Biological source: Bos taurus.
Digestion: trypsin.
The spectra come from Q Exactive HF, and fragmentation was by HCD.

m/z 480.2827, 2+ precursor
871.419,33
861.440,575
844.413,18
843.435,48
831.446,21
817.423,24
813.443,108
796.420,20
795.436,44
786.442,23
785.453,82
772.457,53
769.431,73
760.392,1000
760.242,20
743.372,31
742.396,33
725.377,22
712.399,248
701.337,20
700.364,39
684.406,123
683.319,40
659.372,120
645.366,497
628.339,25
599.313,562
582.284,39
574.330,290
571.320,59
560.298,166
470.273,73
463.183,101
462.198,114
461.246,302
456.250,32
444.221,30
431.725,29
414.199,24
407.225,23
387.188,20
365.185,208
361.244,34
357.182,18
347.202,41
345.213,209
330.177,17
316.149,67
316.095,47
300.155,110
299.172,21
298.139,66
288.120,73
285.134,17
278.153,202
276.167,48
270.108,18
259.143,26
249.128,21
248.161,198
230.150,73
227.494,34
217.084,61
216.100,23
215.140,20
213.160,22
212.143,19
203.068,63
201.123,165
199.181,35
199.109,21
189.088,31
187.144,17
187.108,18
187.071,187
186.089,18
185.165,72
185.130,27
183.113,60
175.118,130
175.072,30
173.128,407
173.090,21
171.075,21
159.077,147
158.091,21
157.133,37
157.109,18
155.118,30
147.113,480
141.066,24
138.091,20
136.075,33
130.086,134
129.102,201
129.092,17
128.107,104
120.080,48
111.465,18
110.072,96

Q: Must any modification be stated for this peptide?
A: No.

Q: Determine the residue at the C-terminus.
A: K = lysine.

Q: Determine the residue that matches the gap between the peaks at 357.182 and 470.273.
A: With a residue mass of 113.084, leucine or isoleucine (L/I) matches the gap of 113.091.

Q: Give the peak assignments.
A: y1-H2O+ = 129.102, y1-NH3+ = 130.086, y1+ = 147.113, y2-H2O+ = 230.150, y2+ = 248.161, b5++ = 300.155, b3+ = 357.182, y3+ = 361.244, b7++ = 407.225, b4+ = 470.273, a5+ = 571.320, b5-NH3+ = 582.284, b5+ = 599.313, a6+ = 684.406, b6+ = 712.399, y7-H2O+ = 785.453, b7-H2O+ = 795.436, b7-NH3+ = 796.420, b7+ = 813.443

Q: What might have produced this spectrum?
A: REALEITK
ID confidence: high
Probable second peptide in the scan: VTDALNATR/2 at m/z 480.76, with y1+ = 175.118, b2+ = 201.123, y2+ = 276.167, b3+ = 316.149, y3+ = 347.202, b4+ = 387.188, y4+ = 461.246, y5+ = 574.330, y6+ = 645.366, y7+ = 760.392, y8+ = 861.440